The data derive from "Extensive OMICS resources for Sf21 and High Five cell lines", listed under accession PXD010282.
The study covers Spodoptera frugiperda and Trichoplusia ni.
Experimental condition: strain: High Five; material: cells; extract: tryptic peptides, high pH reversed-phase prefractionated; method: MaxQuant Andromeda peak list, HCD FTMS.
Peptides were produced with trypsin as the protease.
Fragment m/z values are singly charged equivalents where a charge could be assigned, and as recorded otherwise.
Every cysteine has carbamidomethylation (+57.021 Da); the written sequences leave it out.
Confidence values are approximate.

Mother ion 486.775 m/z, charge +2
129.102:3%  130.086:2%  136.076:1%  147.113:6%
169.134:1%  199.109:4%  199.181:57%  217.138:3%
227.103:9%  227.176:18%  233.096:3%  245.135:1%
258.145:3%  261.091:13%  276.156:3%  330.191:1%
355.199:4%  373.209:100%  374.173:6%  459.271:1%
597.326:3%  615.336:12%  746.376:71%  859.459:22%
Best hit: LLMEIPEK
Match probability: 0.99
Alternatives: none
Modified residues: none
Calculated mass: 971.5362 Da
Intensity explained: 98%
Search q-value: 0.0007
Neutral mass: 971.535 Da
Stretches of unproven order: E4-I5
Peak annotations:
373.209: y3
746.376: y6
199.181: a2
859.459: y7
227.176: b2
261.091: internal-ME
615.336: y5
227.103: internal-PE
147.113: y1
374.173: internal-LME
199.109: internal-PE-CO
355.199: y3-H2O
597.326: y5-H2O
276.156: y2
258.145: y2-H2O
233.096: internal-ME-CO
129.102: y1-H2O
130.086: y1-NH3